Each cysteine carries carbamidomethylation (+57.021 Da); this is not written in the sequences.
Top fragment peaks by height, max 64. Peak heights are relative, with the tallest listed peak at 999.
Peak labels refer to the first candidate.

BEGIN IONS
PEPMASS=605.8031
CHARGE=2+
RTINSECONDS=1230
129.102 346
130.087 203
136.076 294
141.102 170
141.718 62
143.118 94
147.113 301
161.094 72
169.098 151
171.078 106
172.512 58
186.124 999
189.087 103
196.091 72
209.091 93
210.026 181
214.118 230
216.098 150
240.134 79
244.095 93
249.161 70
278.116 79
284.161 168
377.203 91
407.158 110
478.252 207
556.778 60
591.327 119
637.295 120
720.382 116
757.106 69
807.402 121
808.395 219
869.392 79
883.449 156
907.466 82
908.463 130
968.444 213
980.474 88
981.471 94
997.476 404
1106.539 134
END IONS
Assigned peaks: y1 +K = 147.113, y3 +TE = 377.203, y4 +T = 478.252, y5 +I = 591.327, y6 +E = 720.382, y7 +Y = 883.449, y8 +N = 997.476, b2 +NV = 214.118, y1-H2O = 129.102, y1-NH3 = 130.087, y8-NH3 = 980.474, a2 = 186.124, internal-NYE = 407.158, Y immonium = 136.076, y8-NH3 13C = 981.471
Candidates, best first: {"NVNYEITTEK": 0.99}
Modified residues: none
Molecular formula: C52H83N13O20
Calculated mass: 1209.5877 Da
Precursor mass error: +3.2 ppm
Explained intensity: 55%
Precursor neutral mass: 1209.592 Da

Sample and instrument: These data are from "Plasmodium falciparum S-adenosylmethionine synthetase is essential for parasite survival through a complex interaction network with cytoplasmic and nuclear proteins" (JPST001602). The sample: organism: Plasmodium falciparum; strain: NF54; extract: streptavidin pull-down of biotinylated proteins; method: nanoLC-MS/MS Orbitrap Exploris 480 DDA positive mode. Cleaved with trypsin. Fragmentation used: HCD.